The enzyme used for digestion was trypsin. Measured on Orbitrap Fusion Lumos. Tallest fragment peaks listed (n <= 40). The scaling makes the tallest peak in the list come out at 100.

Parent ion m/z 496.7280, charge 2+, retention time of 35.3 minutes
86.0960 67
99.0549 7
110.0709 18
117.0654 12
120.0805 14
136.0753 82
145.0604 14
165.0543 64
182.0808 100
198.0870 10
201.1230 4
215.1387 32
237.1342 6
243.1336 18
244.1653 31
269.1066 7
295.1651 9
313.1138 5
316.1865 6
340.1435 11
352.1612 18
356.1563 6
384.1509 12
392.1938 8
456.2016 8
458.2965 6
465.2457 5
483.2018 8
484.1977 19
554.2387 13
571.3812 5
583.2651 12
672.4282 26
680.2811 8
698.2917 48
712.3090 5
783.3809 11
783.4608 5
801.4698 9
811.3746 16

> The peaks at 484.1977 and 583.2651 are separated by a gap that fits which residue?
Observed 99.0674, residue mass 99.0684, matched to valine (V).

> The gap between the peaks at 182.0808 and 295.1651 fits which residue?
Spacing 113.0843 -> leucine or isoleucine (L/I), residue mass 113.0841.

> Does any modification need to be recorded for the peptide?
No, none to report.

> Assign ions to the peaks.
* 182.0808 = y1 +Y
* 295.1651 = y2 +L
* 145.0604 = b2 +GS
* 484.1977 = b5 +AMH
* 583.2651 = b6 +V
* 698.2917 = b7 +D
* 811.3746 = b8 +L
* 198.0870 = b3-H2O
* 680.2811 = b7-H2O
* 117.0654 = a2
* 456.2016 = a5
* 783.3809 = a8
* 237.1342 = internal-HV
* 269.1066 = internal-MH
* 340.1435 = internal-AMH
* 352.1612 = internal-HVD
* 465.2457 = internal-HVDL
* 483.2018 = internal-MHVD
* 86.0960 = imm L/I
* 110.0709 = imm H
* 136.0753 = imm Y

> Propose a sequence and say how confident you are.
1. GSAMHVDLY (confidence 0.99)

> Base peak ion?
For m/z 182.0808, the assignment is y1: the last residue (Y), charge 1+.